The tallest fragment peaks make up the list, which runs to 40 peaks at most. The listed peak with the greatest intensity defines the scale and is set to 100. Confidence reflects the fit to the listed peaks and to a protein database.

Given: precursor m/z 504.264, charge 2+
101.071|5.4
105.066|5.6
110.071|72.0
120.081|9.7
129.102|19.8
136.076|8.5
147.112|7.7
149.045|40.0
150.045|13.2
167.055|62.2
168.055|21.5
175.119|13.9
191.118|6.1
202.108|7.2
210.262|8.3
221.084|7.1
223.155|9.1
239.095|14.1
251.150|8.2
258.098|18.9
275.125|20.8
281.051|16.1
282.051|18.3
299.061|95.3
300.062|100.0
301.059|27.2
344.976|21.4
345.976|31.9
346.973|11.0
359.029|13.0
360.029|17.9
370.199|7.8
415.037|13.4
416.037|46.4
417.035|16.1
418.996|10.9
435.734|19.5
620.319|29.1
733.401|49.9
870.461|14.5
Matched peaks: y1 (175.119), y5 (620.319), y6 (733.401), y7 (870.461), y7²⁺ (435.734), b2 (275.125), b3-H2O (370.199), imm Q (101.071), imm H (110.071)
First choice: HHLSVQMR
Est. probability: 99%
Alternative assignments: -
Modified residues: none
Elemental formula: C42H70N16O11S
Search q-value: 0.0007
Observed mass: 1006.513 Da
Order taken from the database: S4-M7

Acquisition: Digested with trypsin. Instrument used: Q Exactive HF.